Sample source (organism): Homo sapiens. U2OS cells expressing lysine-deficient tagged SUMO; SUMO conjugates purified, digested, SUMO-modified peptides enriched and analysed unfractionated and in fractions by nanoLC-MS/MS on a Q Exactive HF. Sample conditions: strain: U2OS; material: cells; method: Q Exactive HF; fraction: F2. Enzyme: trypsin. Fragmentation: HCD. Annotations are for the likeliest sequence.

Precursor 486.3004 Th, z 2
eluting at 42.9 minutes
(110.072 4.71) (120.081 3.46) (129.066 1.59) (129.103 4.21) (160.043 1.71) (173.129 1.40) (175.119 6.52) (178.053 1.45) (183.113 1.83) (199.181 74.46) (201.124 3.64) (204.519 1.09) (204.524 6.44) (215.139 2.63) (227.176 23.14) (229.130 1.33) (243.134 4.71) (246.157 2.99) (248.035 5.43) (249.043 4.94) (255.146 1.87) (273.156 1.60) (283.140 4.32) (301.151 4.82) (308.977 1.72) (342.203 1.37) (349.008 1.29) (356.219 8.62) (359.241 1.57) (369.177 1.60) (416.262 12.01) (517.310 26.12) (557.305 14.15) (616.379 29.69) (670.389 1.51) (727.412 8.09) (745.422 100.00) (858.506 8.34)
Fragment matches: 173.13: internal-VT-CO | 175.12: y1 | 183.11: internal-VT-H2O | 199.18: a2 | 201.12: internal-VT | 215.14: internal-IE-CO | 227.18: b2 | 229.13: y2-NH3 | 243.13: internal-IE | 246.16: y2 | 342.20: internal-IEV | 356.22: b3 | 359.24: y3 | 416.26: y4 | 517.31: y5 | 616.38: y6 | 727.41: y7-H2O | 745.42: y7 | 858.51: y8
Candidate: LIEVTGLAR, 0.99
Modifications: none
Formula: C43H78N12O13
Theoretical neutral mass: 970.5811 Da
Precursor error: +5.3 ppm
Matched intensity: 82%
Bonds covered: 8 of 8
Source protein: Zinc fingers and homeoboxes protein 2 (ZHX2, Q9Y6X8)
Position in protein: 472-480